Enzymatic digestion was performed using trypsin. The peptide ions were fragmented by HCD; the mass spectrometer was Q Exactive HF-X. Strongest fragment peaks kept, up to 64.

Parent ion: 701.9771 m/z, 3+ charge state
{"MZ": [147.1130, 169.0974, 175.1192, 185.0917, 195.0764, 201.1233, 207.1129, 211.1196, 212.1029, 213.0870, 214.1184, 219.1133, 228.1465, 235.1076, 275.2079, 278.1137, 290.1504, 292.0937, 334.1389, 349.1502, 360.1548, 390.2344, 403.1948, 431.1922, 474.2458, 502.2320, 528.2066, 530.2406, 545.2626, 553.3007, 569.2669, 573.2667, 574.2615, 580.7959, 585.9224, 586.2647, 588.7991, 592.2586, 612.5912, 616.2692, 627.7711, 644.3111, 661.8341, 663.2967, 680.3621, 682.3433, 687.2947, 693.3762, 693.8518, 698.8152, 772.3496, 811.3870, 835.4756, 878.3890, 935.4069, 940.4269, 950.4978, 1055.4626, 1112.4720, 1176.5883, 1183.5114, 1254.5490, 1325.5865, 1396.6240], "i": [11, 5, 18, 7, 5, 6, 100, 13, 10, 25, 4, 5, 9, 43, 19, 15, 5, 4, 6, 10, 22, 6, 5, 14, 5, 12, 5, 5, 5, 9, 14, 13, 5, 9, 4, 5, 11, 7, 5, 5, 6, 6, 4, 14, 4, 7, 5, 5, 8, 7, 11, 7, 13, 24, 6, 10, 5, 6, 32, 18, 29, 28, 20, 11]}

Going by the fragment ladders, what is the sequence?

Precursor m/z 701.9771, charge 3+, neutral mass 2102.909 Da.

y series (read from the C-terminus; start 19.018, water plus a proton):
y1 147.1130: +128.0952 = K
y2 275.2079: +128.0949 = K
y3 390.2344: +115.0265 = D
y4 553.3007: +163.0663 = Y
y5 682.3433: +129.0426 = E
y6 811.3870: +129.0437 = E
y7 940.4269: +129.0399 = E
y8 1055.4626: +115.0357 = D
y9 1112.4720: +57.0094 = G
y10 1183.5114: +71.0394 = A
y11 1254.5490: +71.0376 = A
y12 1325.5865: +71.0375 = A
y13 1396.6240: +71.0375 = A
Spacing between the final y ion and MH+: 707.29 = residues not identified by this step

Here is the b series, read from the N-terminus and starting from a proton (1.007):
b2 235.1076: +234.1003 = tentatively A + Y, or F + S, or H + P, order unknown
b3 349.1502: +114.0426 = N

Given the precursor mass, the b ion at 349.1502 and the y ion at 1396.6240 break bonds that are 359.15 apart: residues not identified by this step

Together the steps give {234.1003}N{359.15}AAAAGDEEEYDKK, with each open stretch written as its mass.

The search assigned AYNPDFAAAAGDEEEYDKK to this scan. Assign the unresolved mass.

234.1003 Da is AY, whose residues add up to 234.100.
359.15 Da is PDF, whose residues add up to 359.148.
Peptide mass: 2102.907 Da (calculated).

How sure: 99%
Peaks accounted for:
147.1130 → y1
275.2079 → y2
390.2344 → y3
553.3007 → y4
682.3433 → y5
811.3870 → y6
940.4269 → y7
1055.4626 → y8
1112.4720 → y9
1183.5114 → y10
592.2586 → y10^2
1254.5490 → y11
1325.5865 → y12
663.2967 → y12^2
1396.6240 → y13
698.8152 → y13^2
772.3496 → y14^2
878.3890 → y16^2
935.4069 → y17^2
235.1076 → b2
349.1502 → b3
207.1129 → a2
185.0917 → internal PD-CO
212.1029 → internal NP
213.0870 → internal PD
214.1184 → internal AAA
219.1133 → internal FA
278.1137 → internal YN
290.1504 → internal FAA
334.1389 → internal DFA
360.1548 → internal PDF
431.1922 → internal PDFA
502.2320 → internal PDFAA
573.2667 → internal PDFAAA